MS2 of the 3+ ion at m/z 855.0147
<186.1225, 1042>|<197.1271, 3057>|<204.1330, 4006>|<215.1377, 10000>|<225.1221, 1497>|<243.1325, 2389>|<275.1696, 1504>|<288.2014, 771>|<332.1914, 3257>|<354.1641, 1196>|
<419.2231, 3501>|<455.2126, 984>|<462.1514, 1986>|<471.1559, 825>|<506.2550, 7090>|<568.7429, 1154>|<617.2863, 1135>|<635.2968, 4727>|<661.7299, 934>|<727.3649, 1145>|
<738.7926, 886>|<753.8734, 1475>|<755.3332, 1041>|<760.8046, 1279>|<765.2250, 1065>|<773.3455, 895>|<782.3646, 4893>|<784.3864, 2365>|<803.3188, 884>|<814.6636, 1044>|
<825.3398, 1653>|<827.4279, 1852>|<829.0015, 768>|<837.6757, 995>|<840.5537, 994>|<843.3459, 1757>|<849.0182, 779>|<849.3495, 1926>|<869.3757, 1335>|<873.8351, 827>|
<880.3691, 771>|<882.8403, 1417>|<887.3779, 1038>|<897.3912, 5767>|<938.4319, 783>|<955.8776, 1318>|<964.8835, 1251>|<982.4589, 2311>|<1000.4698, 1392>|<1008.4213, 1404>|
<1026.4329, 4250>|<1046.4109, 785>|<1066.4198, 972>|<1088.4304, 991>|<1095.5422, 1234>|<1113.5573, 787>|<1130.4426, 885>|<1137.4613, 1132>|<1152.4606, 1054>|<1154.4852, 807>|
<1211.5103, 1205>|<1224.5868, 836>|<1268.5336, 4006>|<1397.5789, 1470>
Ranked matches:
1) EIETYHNLLEGGQEDFESSGAGK plus an iron(III) ion in place of three protons (+52.911 Da), site not determined (90%)
Organism: Homo sapiens
Peak annotations:
<186.1225, 1042> [y2-H2O]|<197.1271, 3057> [?]|<204.1330, 4006> [y2]|<215.1377, 10000> [a2]|<225.1221, 1497> [b2-H2O]|<243.1325, 2389> [b2]|<275.1696, 1504> [y3]|<288.2014, 771> [?]|<332.1914, 3257> [y4]|<354.1641, 1196> [b3-H2O]|
<419.2231, 3501> [y5]|<455.2126, 984> [b4-H2O]|<462.1514, 1986> [?]|<471.1559, 825> [?]|<506.2550, 7090> [y6]|<568.7429, 1154> [y11-H2O^2]|<617.2863, 1135> [y7-H2O]|<635.2968, 4727> [y7]|<661.7299, 934> [?]|<727.3649, 1145> [?]|
<738.7926, 886> [?]|<753.8734, 1475> [?]|<755.3332, 1041> [b6-H2O]|<760.8046, 1279> [?]|<765.2250, 1065> [?]|<773.3455, 895> [b6]|<782.3646, 4893> [y8]|<784.3864, 2365> [?]|<803.3188, 884> [?]|<814.6636, 1044> [?]|
<825.3398, 1653> [?]|<827.4279, 1852> [?]|<829.0015, 768> [?]|<837.6757, 995> [?]|<840.5537, 994> [?]|<843.3459, 1757> [?]|<849.0182, 779> [p-H2O^3]|<849.3495, 1926> [p-H2O^3 M+1]|<869.3757, 1335> [b7-H2O]|<873.8351, 827> [?]|
<880.3691, 771> [y9-NH3]|<882.8403, 1417> [?]|<887.3779, 1038> [b7]|<897.3912, 5767> [y9]|<938.4319, 783> [?]|<955.8776, 1318> [b16-H2O^2]|<964.8835, 1251> [b16^2]|<982.4589, 2311> [b8-H2O]|<1000.4698, 1392> [b8]|<1008.4213, 1404> [y10-H2O]|
<1026.4329, 4250> [y10]|<1046.4109, 785> [?]|<1066.4198, 972> [?]|<1088.4304, 991> [?]|<1095.5422, 1234> [b9-H2O]|<1113.5573, 787> [b9]|<1130.4426, 885> [?]|<1137.4613, 1132> [y11-NH3]|<1152.4606, 1054> [?]|<1154.4852, 807> [y11]|
<1211.5103, 1205> [y12]|<1224.5868, 836> [?]|<1268.5336, 4006> [y13]|<1397.5789, 1470> [?]

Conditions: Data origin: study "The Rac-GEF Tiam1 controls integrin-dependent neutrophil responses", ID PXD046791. Taxon: Mus musculus. The study asks how the Rac-GEF Tiam1 controls neutrophil adhesion, migration and effector responses. Proteins binding nucleotide-free GST-Rac1-G15A were pulled down from fMLP-stimulated wild type and Tiam1 knockout mouse neutrophils and identified by mass spectrometry. Digested with trypsin. Mass spectrometer Orbitrap Fusion Lumos, fragmentation HCD.